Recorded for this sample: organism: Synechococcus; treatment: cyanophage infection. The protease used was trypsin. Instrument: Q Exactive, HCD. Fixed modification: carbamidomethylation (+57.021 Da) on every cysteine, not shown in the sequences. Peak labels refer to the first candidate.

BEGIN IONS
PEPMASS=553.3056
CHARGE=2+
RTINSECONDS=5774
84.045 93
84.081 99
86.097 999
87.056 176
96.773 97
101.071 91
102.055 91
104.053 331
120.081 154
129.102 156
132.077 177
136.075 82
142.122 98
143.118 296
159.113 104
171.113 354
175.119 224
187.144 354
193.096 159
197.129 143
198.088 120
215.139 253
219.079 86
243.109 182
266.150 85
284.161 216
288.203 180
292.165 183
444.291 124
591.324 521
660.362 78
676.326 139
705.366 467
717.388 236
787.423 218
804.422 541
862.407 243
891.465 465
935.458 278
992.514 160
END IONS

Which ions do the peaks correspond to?
y_1 at 175.119, y_5 at 591.324, y_6 at 705.366, y_8 at 891.465, y_9 at 992.514, b_2 at 215.139, b_2-H2O at 197.129, b_3-H2O at 284.161, a_2 at 187.144, immonium L/I at 86.097, immonium N at 87.056, immonium F at 120.081

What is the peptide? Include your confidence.
ITSVNPTFAR (near certain)